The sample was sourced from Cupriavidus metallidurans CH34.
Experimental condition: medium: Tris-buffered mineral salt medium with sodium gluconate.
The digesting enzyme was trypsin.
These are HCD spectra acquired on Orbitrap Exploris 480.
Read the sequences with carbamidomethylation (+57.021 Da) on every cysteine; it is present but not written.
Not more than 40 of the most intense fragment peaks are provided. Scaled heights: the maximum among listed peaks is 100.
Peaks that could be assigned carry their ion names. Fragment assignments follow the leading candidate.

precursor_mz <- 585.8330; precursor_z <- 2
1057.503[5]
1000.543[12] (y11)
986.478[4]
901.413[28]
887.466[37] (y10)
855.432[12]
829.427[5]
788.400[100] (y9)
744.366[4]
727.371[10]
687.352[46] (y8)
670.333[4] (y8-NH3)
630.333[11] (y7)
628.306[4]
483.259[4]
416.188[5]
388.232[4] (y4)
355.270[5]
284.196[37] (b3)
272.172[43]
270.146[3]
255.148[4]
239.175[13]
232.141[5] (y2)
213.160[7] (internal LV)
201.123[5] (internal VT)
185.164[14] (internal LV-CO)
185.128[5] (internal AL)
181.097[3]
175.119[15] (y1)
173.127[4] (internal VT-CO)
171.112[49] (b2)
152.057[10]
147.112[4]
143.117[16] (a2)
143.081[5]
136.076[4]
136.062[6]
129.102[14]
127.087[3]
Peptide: VALVTGGGQGVGR [very high, 99%]
Mods: none
Chemical formula: C49H87N17O16
Cleavages seen: 8 of 12
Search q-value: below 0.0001
Source protein: Short-chain dehydrogenase/reductase SDR (Rmet_2604, Q1LK45)
Residues: 9-21
Neutral mass: 1169.651 Da